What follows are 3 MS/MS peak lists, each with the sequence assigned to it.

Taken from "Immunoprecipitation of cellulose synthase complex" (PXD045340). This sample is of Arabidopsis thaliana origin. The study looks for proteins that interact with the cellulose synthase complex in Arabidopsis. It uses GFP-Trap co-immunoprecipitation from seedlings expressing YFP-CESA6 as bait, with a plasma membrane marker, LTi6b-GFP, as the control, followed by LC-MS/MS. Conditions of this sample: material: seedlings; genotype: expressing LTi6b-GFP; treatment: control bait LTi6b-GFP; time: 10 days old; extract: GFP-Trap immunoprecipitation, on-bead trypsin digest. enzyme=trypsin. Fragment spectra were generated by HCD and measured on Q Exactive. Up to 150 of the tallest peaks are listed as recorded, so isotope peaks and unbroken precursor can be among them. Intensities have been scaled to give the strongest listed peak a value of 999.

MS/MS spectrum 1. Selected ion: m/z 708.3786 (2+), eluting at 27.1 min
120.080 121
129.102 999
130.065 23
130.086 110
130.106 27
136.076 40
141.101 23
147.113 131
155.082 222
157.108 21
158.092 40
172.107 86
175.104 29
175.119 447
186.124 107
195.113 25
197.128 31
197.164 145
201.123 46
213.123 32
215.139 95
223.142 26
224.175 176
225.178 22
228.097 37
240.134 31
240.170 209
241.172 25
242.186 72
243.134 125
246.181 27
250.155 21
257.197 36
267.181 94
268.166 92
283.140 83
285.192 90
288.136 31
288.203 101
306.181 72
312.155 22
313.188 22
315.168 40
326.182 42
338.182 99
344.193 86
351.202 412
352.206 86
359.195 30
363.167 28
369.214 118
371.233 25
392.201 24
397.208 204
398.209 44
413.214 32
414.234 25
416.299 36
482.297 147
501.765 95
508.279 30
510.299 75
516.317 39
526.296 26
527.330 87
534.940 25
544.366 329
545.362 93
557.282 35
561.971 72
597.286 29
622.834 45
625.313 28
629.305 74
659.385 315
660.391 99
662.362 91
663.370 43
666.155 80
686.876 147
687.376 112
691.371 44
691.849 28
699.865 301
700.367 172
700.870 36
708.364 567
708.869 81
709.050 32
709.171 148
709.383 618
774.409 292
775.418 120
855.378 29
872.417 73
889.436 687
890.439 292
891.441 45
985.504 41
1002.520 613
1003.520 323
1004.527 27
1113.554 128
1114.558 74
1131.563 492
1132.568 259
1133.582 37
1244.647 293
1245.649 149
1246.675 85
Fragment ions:
175.119  y1 +R
288.203  y2 +L
416.299  y3 +K
659.385  y5 +DQ
774.409  y6 +D
889.436  y7 +D
1002.520  y8 +I
501.765  y8^2
1131.563  y9 +E
1244.647  y10 +L
622.834  y10^2
172.107  b1 +(carb)-K
285.192  b2 +L
414.234  b3 +E
157.108  y1-H2O
158.092  y1-NH3
527.330  y4-NH3
985.504  y8-NH3
1113.554  y9-H2O
557.282  y9-H2O^2
267.181  b2-H2O
268.166  b2-NH3
397.208  b3-NH3
625.313  b5-NH3
855.378  b7-NH3
257.197  a2
699.865  p-NH3^2
215.139  internal LE-CO
242.186  internal KL
243.134  internal LE
398.209  b3-NH3 13C
660.391  y5 13C
700.367  p-NH3^2 13C
700.870  p-NH3^2 13C2
775.418  y6 13C
890.439  y7 13C
891.441  y7 13C2
1003.520  y8 13C
1004.527  y8 13C2
1114.558  y9-H2O 13C
1132.568  y9 13C
1245.649  y10 13C
Assignment: (carb)-KLEIDDDQKLR, 0.90
Calculated mass: 1414.7416 Da
Explained intensity: 49%

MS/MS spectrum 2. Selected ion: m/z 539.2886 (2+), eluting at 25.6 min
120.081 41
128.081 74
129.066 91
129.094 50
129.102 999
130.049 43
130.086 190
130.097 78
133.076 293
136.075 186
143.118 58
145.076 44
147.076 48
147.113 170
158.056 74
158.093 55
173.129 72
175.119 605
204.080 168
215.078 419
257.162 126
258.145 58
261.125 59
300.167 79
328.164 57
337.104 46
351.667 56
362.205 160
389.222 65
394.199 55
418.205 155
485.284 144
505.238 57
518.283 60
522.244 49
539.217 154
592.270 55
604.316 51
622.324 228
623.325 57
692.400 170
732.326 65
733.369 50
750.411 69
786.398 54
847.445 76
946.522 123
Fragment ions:
147.113  y1 +K
362.205  y3 +SQ
622.324  y5 +PY
750.411  y6 +K
158.056  b2 +(carb)-GG
215.078  b3 +G
328.164  b4 +I
129.102  y1-H2O
130.086  y1-NH3
257.162  y2-H2O
258.145  y2-NH3
604.316  y5-H2O
300.167  a4
389.222  internal KPY
136.075  immonium Y
623.325  y5 13C
Assignment: (carb)-GGGIKPYSQK, 0.85
Calculated mass: 1076.5615 Da
Explained intensity: 49%

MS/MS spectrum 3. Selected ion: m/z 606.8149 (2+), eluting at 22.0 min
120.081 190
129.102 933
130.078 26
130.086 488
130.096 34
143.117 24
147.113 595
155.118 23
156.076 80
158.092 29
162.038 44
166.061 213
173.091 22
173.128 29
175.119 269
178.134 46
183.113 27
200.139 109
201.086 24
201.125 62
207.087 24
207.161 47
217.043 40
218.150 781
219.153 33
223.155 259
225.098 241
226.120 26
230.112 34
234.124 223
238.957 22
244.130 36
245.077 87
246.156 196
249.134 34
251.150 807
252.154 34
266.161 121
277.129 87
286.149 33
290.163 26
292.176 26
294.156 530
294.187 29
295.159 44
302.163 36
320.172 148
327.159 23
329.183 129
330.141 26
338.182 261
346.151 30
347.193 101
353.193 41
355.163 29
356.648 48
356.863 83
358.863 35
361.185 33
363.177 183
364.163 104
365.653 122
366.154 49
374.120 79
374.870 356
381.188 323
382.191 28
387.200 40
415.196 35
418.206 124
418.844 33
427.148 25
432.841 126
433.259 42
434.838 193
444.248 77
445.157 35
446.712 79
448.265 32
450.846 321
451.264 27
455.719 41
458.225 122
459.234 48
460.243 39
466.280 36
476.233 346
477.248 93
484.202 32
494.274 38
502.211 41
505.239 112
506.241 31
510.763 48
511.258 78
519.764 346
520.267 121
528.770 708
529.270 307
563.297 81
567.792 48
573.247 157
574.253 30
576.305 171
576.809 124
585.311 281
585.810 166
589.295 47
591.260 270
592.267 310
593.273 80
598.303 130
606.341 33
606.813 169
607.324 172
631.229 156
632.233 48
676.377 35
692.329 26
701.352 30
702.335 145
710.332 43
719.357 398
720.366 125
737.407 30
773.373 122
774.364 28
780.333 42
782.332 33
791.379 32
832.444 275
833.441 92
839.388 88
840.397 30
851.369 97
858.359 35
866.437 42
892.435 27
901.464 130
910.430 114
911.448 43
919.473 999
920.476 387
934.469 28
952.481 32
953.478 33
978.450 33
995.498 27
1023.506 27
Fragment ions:
147.113  y1 +K
218.150  y2 +A
347.193  y3 +E
476.233  y4 +E
591.260  y5 +D
719.357  y6 +K
832.444  y7 +I
919.473  y8 +S
528.770  y9^2 +H
294.156  b2 +(carb)-LH
381.188  b3 +S
494.274  b4 +I
866.437  b7 +KDE
130.086  y1-NH3
200.139  y2-H2O
201.125  y2-NH3
329.183  y3-H2O
458.225  y4-H2O
573.247  y5-H2O
701.352  y6-H2O
702.335  y6-NH3
901.464  y8-H2O
519.764  y9-H2O^2
363.177  b3-H2O
978.450  b8-NH3
129.102  a1
266.161  a2
353.193  a3
466.280  a4
598.303  p-NH3^2
606.813  p^2
173.091  internal EA-CO
201.086  internal EA
207.087  internal HS-H2O
225.098  internal HS
244.130  internal KD
245.077  internal DE
320.172  internal HSI-H2O
338.182  internal HSI
374.120  internal DEE
444.248  internal SIKD
445.157  internal DEEA
502.211  internal KDEE
219.153  y2 13C
295.159  b2 13C
382.191  b3 13C
520.267  y9-H2O^2 13C
529.270  y9^2 13C
574.253  y5-H2O 13C
720.366  y6 13C
833.441  y7 13C
920.476  y8 13C
Assignment: (carb)-LHSIKDEEAK, 0.90
Calculated mass: 1211.6146 Da
Explained intensity: 57%